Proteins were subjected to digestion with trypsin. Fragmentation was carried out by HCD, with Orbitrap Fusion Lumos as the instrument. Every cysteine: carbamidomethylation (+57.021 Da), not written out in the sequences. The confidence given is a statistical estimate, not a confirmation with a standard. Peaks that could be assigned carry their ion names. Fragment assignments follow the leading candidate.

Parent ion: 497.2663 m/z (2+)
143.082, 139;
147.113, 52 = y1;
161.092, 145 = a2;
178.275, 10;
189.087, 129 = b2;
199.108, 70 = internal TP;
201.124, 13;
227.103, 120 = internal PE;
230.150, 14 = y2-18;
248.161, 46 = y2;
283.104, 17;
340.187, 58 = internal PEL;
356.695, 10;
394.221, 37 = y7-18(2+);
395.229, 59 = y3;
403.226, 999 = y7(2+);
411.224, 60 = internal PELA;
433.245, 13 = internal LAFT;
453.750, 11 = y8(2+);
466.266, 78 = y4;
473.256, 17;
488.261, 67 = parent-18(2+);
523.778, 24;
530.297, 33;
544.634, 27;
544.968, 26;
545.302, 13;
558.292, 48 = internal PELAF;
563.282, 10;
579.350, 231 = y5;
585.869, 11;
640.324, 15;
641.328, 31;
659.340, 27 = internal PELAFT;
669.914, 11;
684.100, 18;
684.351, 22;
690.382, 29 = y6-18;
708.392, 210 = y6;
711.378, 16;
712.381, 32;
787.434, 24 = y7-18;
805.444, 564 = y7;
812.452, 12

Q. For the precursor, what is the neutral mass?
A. The neutral mass is 992.518 Da, from (m/z − 1.00728) × 2.

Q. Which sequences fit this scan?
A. STPELAFTK [very high]

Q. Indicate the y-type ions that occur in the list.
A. y1, y2, y3, y4, y5, y6, y7 and y8.